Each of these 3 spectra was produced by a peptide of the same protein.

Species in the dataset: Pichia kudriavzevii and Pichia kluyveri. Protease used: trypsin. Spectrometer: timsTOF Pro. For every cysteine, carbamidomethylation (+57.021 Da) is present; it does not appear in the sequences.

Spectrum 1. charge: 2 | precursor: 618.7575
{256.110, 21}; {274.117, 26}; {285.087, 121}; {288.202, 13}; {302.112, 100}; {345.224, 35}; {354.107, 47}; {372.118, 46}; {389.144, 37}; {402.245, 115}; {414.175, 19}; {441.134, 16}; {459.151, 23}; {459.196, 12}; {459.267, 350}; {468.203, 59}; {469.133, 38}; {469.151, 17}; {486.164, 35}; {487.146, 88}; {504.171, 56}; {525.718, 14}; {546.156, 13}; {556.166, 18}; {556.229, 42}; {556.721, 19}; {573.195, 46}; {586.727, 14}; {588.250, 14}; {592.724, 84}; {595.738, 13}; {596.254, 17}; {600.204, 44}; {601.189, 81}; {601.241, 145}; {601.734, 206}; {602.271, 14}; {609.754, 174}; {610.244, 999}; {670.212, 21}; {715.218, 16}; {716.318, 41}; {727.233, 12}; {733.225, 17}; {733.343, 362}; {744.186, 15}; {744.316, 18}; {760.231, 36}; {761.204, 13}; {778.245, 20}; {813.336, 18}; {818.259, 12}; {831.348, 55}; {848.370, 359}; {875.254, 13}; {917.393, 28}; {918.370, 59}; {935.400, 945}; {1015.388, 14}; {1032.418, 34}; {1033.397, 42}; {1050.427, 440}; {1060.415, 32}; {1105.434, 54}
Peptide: WDSDNCGGGLR, probability 99%
Matched peaks:
a2	274.117
y2	288.202
b2	302.112
y3	345.224
b3	389.144
y4	402.245
y9-H2O++	459.196
y5	459.267
y9++	468.203
b4-H2O	486.164
b4	504.171
y10++	525.718
b5-H2O	600.204
b5-NH3	601.189
y6-NH3	602.271
parent-H2O++	609.754
parent-NH3++	610.244
y7-NH3	716.318
y7	733.343
b6-H2O	760.231
b6	778.245
y8-NH3	831.348
y8	848.370
b8-NH3	875.254
y9-H2O	917.393
y9-NH3	918.370
y9	935.400
y10-H2O	1032.418
y10-NH3	1033.397
y10	1050.427

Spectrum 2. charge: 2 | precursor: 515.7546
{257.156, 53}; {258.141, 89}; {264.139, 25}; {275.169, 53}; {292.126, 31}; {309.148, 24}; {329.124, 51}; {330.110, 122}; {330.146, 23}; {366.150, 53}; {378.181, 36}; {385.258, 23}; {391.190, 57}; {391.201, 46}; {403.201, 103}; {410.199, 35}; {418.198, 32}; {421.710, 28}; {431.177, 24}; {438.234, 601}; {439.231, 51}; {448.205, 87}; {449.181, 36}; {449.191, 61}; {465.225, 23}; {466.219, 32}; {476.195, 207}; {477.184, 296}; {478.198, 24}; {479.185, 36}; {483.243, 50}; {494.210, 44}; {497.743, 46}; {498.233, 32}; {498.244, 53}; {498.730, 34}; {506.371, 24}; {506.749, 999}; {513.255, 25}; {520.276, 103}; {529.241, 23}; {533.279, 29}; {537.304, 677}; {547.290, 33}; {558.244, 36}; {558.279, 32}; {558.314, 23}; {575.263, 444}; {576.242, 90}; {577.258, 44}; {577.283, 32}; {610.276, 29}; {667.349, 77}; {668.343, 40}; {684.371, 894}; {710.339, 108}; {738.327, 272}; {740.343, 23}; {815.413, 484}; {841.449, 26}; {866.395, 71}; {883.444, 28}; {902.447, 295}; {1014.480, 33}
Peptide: QSMFVYQK, probability 99%
Matched peaks:
y2-NH3	258.141
y2	275.169
b3-H2O	329.124
b3-NH3	330.110
internal SMF	366.150
internal VYQ	391.201
y3	438.234
b4-H2O	476.195
b4-NH3	477.184
b4	494.210
parent-H2O++	506.749
y4-NH3	520.276
y4	537.304
b5-H2O	575.263
b5-NH3	576.242
y5-NH3	667.349
y5	684.371
b6-H2O	738.327
y6	815.413
b7-H2O	866.395
y7	902.447

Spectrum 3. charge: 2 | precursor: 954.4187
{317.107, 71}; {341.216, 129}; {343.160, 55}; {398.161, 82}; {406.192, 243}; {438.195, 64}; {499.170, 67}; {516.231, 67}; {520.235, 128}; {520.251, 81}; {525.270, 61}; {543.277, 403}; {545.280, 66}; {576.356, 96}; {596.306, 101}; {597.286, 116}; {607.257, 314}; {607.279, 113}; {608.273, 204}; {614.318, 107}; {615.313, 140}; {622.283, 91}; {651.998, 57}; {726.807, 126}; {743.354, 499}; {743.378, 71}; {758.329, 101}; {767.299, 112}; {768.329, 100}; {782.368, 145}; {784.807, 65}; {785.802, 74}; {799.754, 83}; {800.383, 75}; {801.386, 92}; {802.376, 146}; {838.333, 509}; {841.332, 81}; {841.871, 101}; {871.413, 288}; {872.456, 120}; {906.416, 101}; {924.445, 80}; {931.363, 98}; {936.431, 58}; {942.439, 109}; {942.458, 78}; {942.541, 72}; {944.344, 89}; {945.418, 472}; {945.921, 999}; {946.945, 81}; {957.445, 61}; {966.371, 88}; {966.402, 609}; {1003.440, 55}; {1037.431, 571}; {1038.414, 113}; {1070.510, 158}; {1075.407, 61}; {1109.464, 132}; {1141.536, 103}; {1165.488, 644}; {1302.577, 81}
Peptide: IINDSAEGAAQACSGGSDGK, probability 99%
Matched peaks:
internal NDS	317.107
b3	341.216
internal IND	343.160
y4	406.192
y6	520.235
b5-H2O	525.270
b5	543.277
b6-H2O	596.306
b6-NH3	597.286
y7	607.279
b6	614.318
y16++	726.807
b7	743.354
y8	767.299
b8-H2O	782.368
b8	800.383
y9	838.333
y18++	841.332
b9	871.413
b10-H2O	924.445
b10	942.458
parent-H2O++	945.418
parent-NH3++	945.921
y10	966.402
y11	1037.431
b11	1070.510
b12	1141.536
y13	1165.488

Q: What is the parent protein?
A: Mannan endo-1,6-alpha-mannosidase (DAPK24_008530, A0AAV5QZU4, Pichia kluyveri).

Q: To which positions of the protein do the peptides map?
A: WDSDNCGGGLR (161-171), QSMFVYQK (221-228), IINDSAEGAAQACSGGSDGK (348-367).

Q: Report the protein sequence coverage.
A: Coverage by residue: 39 of 458 (9%).